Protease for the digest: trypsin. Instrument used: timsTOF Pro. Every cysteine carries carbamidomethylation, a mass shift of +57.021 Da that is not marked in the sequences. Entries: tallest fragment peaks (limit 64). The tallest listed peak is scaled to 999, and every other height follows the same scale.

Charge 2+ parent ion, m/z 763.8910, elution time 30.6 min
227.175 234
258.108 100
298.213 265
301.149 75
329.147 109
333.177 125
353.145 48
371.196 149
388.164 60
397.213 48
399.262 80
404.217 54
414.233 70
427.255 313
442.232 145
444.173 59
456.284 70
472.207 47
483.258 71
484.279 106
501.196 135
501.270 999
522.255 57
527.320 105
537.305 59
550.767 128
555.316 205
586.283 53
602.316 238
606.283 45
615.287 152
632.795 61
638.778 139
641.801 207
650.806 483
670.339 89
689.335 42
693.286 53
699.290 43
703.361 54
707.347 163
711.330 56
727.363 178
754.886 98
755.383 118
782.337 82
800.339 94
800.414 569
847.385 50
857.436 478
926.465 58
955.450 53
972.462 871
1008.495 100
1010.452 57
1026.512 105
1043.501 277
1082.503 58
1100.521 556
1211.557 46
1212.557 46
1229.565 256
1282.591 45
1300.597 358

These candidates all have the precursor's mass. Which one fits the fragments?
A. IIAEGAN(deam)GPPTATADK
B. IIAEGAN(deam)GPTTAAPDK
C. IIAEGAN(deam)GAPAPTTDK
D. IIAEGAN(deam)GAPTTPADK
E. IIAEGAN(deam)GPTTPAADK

IIAEGAN(deam)GPTTPAADK, listed as E.

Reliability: very high
Fragment assignments: 227.175 b2, 258.108 internal AEG, 298.213 b3, 329.147 internal AEGA, 333.177 y3, 399.262 a4, 404.217 y4, 427.255 b4, 456.284 a5, 483.258 y5-H2O, 484.279 b5, 501.270 y5, 522.255 y11^2, 527.320 a6, 537.305 b6-H2O, 550.767 y12^2, 555.316 b6, 602.316 y6, 606.283 y13-H2O^2, 615.287 y13^2, 641.801 y14-H2O^2, 650.806 y14^2, 670.339 b7, 703.361 y7, 707.347 y15^2, 727.363 b8, 754.886 precursor-H2O^2, 755.383 precursor-NH3^2, 800.414 y8, 857.436 y9, 972.462 y10, 1008.495 b11-H2O, 1026.512 b11, 1043.501 y11, 1082.503 y12-H2O, 1100.521 y12, 1211.557 y13-H2O, 1212.557 y13-H2O iso1, 1229.565 y13, 1282.591 y14-H2O, 1300.597 y14